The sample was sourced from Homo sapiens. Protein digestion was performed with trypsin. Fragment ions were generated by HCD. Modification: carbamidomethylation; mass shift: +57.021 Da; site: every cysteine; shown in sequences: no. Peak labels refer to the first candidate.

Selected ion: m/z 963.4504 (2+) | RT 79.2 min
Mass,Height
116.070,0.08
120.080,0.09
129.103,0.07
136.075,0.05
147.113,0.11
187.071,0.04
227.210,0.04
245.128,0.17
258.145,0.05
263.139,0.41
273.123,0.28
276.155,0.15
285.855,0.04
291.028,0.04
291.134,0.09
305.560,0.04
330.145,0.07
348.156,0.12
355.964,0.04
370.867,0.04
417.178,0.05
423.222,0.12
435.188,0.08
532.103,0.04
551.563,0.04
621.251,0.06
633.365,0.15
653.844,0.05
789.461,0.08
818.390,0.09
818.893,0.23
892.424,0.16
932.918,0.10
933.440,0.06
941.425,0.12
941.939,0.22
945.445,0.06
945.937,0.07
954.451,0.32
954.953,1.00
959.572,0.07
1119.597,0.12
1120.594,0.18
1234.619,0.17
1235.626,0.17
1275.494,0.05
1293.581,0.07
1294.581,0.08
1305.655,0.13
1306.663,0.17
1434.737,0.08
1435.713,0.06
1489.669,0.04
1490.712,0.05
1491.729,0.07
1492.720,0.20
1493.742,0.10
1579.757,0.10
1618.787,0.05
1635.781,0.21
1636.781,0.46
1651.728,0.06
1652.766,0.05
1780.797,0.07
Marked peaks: y1 +K 147.113; y2 +E 276.155; y3 +F 423.222; y5 +PL 633.365; y6 +R 789.461; y8 +GL 959.572; y9 +C 1119.597; y10 +D 1234.619; y11 +A 1305.655; y13 +GE 1491.729; y15 +GS 1635.781; y15++ 818.390; b2 +(ac)-TF 291.134; b3 +G 348.156; b4 +S 435.188; b6 +GE 621.251; y1-H2O 129.103; y2-H2O 258.145; b2-H2O 273.123; b3-H2O 330.145; b4-H2O 417.178; a1 116.070; a2 263.139; parent-H2O++ 954.451; parent-NH3++ 954.953; int. GE 187.071; imm. F 120.080; y10 iso1 1235.626; y11 iso1 1306.663
Likeliest peptide: (ac)-TFGSGEADCGLRPLFEK [very high]
Modified residues: acetylation on the N-terminus | Formula: C84H128N22O28S | Error: -6.6 ppm | Protein match: Prothrombin (F2, P00734) | Precursor neutral mass: 1924.886 Da | Stretches of unproven order: T1-F2, G5-E6, G10-L11, P13-L14